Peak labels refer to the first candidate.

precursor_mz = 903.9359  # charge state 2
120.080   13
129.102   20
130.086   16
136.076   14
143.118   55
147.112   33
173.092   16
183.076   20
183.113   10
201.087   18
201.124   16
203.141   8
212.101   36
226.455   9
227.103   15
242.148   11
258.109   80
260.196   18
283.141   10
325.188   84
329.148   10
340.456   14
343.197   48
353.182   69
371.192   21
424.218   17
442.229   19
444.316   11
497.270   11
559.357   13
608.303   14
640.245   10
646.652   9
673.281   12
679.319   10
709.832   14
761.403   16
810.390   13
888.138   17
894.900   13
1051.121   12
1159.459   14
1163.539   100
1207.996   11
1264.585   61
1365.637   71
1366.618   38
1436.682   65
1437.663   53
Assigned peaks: y1 +K = 147.11, y2 +L = 260.20, y4 +AL = 444.32, y7 +SDD = 761.40, y11 = 1163.54, y12 +T = 1264.59, y13 +T = 1365.64, y14 +A = 1436.68, b2 +EA = 201.09, b3 +G = 258.11, b4 +I = 371.19, b5 +A = 442.23, y1-H2O = 129.10, y1-NH3 = 130.09, y14-H2O^2 = 709.83, b2-H2O = 183.08, b4-H2O = 353.18, b5-H2O = 424.22, a2 = 173.09, a4 = 343.20, internal AGI = 242.15
Sequence: EAGIATTGTEDSDDALLK
ID confidence: very strong, 99%
Close rivals: -
Modified residues: none
Elemental formula: C74H123N19O33
Intensity explained: 58%
Precursor neutral mass: 1805.857 Da

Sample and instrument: Taxonomy: Homo sapiens. The sample: material: colorectal tissue, microdissected cells (FFPE); clinical group: cancer. Fragmentation was carried out by HCD.